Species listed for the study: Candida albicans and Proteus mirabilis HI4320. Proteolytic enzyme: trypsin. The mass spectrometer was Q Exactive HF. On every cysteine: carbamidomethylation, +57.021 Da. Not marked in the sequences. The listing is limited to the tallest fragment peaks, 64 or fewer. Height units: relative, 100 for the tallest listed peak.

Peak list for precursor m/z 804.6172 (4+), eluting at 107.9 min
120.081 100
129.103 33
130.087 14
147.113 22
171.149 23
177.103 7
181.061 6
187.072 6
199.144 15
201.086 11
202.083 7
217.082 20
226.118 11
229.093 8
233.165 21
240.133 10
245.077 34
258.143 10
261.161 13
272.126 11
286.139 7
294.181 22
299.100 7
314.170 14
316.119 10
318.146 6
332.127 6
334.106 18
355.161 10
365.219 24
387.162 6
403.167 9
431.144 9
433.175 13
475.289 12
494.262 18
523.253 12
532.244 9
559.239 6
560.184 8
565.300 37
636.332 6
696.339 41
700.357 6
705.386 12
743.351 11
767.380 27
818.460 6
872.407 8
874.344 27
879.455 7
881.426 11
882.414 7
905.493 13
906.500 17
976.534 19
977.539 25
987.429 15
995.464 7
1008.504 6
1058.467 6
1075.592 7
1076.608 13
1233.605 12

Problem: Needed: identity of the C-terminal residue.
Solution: Lysine, symbol K.

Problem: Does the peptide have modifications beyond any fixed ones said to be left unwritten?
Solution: No, none to report.

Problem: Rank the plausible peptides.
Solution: DEADEKDAIASVNNKEEAGFSNNAMAEAFK (99%)

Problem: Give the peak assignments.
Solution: {"imm F": 120.08, "y1-H2O": 129.10, "y1-NH3": 130.09, "y1": 147.11, "int AD": 187.07, "int EA": 201.09, "int SN": 202.08, "a2": 217.08, "int NN": 229.09, "int EK-H2O": 240.13, "b2": 245.08, "int EK": 258.14, "int AEA": 272.13, "y2": 294.18, "int MAE": 332.13, "y3": 365.22, "int SNNA": 387.16, "int AMAE": 403.17, "b4": 431.14, "y4": 494.26, "b5": 560.18, "y5": 565.30, "y6": 696.34, "y7": 767.38, "y16(2+)": 872.41, "b8": 874.34, "y8": 881.43, "b9": 987.43, "y9": 995.46, "b10": 1058.47}
Apparently also in the isolation window: VVDAM[Oxidation]VASITESLQK, 2+, precursor 803.92. Ions: b2 199.14, b3 314.17, y4 475.29, b5 532.24, y7 818.46, y8 905.49, y9 976.53